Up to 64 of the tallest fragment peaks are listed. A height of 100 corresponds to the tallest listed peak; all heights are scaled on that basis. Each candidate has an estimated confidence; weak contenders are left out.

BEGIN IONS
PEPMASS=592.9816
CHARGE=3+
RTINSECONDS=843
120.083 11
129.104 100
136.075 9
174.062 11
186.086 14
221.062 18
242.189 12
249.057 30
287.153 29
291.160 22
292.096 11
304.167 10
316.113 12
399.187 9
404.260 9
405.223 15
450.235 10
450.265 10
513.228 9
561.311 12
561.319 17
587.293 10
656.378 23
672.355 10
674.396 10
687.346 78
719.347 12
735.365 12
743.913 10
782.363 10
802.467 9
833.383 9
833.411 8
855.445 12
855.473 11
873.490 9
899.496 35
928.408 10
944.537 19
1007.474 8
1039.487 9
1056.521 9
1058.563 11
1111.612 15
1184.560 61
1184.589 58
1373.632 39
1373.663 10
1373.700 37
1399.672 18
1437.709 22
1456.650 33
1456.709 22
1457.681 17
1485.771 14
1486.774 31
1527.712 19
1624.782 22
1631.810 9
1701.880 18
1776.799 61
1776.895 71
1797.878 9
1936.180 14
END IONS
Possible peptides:
* FREKLQAANAEDIKSG | high, 99%
PTMs: none; Chemical formula: C76H125N23O26; Intensity explained: 39%; Bonds covered: 10 of 15; Source protein: Nucleobindin-1 (NUCB1, Q02818); Location: 68-83; Taxon: Homo sapiens; Measured neutral mass: 1775.923 Da; Order not shown by the fragments: F1-R2, E3-K4, A10-D12, K14-S15
Peak labels: 120.083 is immonium F, 287.153 is b2-NH3, 291.160 is y3, 304.167 is b2, 316.113 is internal-AED, 404.260 is y4, 405.223 is a3, 561.311 is b4, 587.293 is parent-NH3+++, 656.378 is b5-H2O, 674.396 is b5, 687.346 is b12++, 719.347 is y7, 735.365 is b13-NH3++, 743.913 is b13++, 802.467 is b6, 833.411 is y8, 855.473 is b7-H2O, 873.490 is b7, 944.537 is b8, 1058.563 is b9, 1111.612 is b10-H2O, 1373.663 is b12, 1456.709 is y14-NH3, 1486.774 is b13, 1701.880 is b15, 1776.895 is parent

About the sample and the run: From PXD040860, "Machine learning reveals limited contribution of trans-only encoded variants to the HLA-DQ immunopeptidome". The sample was prepared from Homo sapiens. Recorded for this sample: run type: fraction series; strain: IHW09043; material: HLA-homozygous B lymphoblastoid cells; medium: RPMI with 15% fetal bovine serum and sodium pyruvate; extract: HLA-DQ-bound peptides (SPVL3 antibody affinity eluate); fraction: RP-HPLC fraction 17. The samples were not digested with a protease. The spectra were recorded on TripleTOF 5600.